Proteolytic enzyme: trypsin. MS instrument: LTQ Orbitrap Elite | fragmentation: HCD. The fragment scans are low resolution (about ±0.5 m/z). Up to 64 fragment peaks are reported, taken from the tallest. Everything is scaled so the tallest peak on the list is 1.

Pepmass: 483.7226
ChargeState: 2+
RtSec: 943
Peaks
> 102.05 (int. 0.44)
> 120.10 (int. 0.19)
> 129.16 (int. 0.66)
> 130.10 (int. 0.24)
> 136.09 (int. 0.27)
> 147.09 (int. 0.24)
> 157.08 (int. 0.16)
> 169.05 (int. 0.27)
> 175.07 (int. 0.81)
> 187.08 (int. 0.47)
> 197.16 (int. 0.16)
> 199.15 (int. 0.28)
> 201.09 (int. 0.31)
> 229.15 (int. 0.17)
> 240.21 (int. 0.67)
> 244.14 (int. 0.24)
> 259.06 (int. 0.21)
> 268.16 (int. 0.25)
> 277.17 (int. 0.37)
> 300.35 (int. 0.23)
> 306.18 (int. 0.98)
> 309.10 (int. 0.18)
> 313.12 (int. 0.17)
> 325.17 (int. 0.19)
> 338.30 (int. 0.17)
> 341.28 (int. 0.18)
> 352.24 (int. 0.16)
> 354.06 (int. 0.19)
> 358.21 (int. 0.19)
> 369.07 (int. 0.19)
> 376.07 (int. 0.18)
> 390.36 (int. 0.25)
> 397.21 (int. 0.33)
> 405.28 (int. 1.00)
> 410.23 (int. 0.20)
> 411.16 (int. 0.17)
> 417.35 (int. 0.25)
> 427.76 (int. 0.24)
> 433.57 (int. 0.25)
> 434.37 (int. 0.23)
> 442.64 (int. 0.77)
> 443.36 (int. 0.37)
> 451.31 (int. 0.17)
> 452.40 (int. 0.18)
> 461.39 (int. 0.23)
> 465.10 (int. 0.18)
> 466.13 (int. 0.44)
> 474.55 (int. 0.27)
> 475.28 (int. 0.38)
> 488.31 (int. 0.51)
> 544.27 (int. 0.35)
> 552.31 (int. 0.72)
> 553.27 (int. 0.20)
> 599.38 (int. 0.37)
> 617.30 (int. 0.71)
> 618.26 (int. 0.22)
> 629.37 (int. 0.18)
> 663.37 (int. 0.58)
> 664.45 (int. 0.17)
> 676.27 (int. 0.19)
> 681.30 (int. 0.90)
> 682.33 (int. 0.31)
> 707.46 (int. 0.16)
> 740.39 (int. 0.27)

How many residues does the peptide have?
It contains 8 residues.

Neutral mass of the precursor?
The value is 965.431 Da, the product of (m/z − 1.00728) and 2.

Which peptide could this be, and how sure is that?
* EGVEM(ox)VMR [almost certain, 99%]

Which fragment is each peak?
175.07 y1 | 306.18 y2 | 405.28 y3 | 552.31 y4 | 681.30 y5 | 341.28 y5 2+ | 187.08 b2 | 157.08 y1-H2O | 169.05 b2-H2O | 268.16 b3-H2O | 397.21 b4-H2O | 102.05 a1 | 553.27 y4 13C | 682.33 y5 13C